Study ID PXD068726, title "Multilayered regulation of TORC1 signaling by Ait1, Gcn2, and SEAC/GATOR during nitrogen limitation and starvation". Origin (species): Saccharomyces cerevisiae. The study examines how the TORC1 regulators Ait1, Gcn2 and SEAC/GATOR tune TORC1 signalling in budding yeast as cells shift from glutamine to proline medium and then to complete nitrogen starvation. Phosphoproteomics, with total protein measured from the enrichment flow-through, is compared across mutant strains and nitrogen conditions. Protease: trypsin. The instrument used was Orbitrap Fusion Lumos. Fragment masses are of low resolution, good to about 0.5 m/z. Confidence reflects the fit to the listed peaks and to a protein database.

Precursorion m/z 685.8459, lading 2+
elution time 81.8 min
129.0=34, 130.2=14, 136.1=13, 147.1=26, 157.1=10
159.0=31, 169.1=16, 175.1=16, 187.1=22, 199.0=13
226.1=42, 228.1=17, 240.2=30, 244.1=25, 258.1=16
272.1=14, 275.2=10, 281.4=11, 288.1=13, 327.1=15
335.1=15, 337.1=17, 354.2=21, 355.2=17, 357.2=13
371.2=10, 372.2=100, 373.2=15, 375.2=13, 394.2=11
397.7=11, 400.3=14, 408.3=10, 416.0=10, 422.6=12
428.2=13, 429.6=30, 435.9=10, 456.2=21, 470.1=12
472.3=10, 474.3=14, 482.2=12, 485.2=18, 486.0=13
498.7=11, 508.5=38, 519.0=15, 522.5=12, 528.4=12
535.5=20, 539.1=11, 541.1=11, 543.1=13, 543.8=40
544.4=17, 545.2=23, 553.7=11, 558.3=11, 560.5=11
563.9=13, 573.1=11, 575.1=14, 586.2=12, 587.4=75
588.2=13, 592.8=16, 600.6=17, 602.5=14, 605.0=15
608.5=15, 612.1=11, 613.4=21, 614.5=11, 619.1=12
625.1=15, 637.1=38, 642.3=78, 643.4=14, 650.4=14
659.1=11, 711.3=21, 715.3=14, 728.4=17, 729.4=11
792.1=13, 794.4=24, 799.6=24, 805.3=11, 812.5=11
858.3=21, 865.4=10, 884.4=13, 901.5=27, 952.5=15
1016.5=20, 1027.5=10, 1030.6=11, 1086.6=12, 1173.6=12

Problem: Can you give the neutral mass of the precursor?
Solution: It is 1369.677 Da, since (m/z − 1.00728) × 2 gives that value.

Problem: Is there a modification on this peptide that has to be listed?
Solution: Yes, it carries phosphorylation on S4.

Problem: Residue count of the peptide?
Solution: 12 residues long.

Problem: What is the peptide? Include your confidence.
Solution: {"VSAS[Phospho]FADKLPQK": "very strong, 99%"}

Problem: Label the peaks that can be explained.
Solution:
129.0: y(1)-H2O
147.1: y(1)
159.0: a(2)
169.1: b(2)-H2O
187.1: b(2)
240.2: b(3)-H2O
258.1: b(3)
275.2: y(2)
327.1: b(4)-H3PO4
372.2: y(3)
373.2: y(3) isotope
400.3: y(7)^2
474.3: b(5)-H3PO4
508.5: y(9)-H3PO4^2
543.8: y(10)-H3PO4^2
545.2: b(6)-H3PO4
587.4: y(11)-H3PO4^2
592.8: y(10)^2
613.4: y(5)
614.5: y(5) isotope
637.1: precursor-H3PO4^2
728.4: y(6)
799.6: y(7)
901.5: b(9)-H3PO4
1086.6: y(10)-H3PO4
1173.6: y(11)-H3PO4

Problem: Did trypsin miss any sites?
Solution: 1, on the C-terminal side of K8.

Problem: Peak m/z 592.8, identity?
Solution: The annotation at m/z 592.8 is y(10)^2, which stands for the last 10 residues (ASFADKLPQK), charge 2+.

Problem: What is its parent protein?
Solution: Inner nuclear membrane protein SRC1 (SRC1, Q03707), residues 298 to 309.

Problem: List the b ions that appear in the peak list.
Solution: b2 and b3.